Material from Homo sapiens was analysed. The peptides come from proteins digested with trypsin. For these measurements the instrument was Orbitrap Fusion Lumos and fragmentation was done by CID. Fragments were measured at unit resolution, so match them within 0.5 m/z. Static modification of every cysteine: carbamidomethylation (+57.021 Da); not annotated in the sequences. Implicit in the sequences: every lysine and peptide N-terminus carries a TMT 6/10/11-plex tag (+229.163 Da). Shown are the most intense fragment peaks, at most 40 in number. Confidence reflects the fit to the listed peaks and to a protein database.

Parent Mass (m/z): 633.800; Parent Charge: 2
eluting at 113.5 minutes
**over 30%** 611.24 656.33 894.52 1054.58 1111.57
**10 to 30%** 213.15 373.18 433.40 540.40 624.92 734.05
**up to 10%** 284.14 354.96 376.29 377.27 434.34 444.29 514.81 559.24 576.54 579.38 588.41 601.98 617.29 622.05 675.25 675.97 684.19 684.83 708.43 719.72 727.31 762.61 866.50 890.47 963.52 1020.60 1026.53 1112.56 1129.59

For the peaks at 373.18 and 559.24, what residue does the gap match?
A difference of 186.06 is observed; it matches tryptophan (W), residue mass 186.08.

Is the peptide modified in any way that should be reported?
No reportable modification.

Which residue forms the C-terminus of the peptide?
It is histidine (H).

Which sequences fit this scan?
FYAPWCGH
Confidence: secure
Alternative assignments: none

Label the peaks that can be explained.
y(2) at 213.15, y(3) at 373.18, b(1) at 377.27, b(2) at 540.40, y(4) at 559.24, b(3) at 611.24, prec-18^2 at 624.92, y(5) at 656.33, b(4) at 708.43, y(6) at 727.31, a(5) at 866.50, y(7) at 890.47, b(5) at 894.52, a(6) at 1026.53, b(6) at 1054.58, b(7) at 1111.57, b(7) iso1 at 1112.56

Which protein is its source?
Protein disulfide-isomerase TMX3 (TMX3, Q96JJ7), residues 48 to 55 (shared; other genes: 6).

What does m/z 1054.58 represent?
Assignment for m/z 1054.58: b(6), i.e. the first 6 residues (FYAPWC), charge 1+.